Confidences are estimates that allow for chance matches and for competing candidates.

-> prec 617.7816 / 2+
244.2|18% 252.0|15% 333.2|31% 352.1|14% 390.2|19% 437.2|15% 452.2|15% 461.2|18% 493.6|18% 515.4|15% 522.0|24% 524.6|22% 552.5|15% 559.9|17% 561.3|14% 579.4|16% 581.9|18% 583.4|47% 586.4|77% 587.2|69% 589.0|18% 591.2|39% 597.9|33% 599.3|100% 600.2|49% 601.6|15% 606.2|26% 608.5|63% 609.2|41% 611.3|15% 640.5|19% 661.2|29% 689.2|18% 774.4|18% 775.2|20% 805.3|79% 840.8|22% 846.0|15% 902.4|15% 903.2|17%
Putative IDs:
1) DASEEEIQSAR (confidence 0.98)
Modifications: none; Calculated monoisotopic mass: 1233.5473 Da; Precursor error: +1.1 ppm; Matched intensity: 16%; Bond coverage: 4 of 10; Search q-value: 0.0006; Taxon: Ceratopteris richardii; Observed mass: 1233.549 Da; Stretches of unproven order: D1-E5, S9-R11
Fragment annotation: 333.2 is y3, 352.1 is y6²⁺, 461.2 is y4, 608.5 is precursor-H2O²⁺, 661.2 is b6, 774.4 is b7, 902.4 is b8

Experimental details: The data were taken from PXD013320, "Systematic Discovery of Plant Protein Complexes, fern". The sample is from Ceratopteris richardii. Experimental condition: run type: fraction series; material: frond extract; extract: native extract, size exclusion chromatography. Enzyme: trypsin. Mass spectrometer: Orbitrap Fusion. Expect fragment mass errors of up to 0.5 m/z.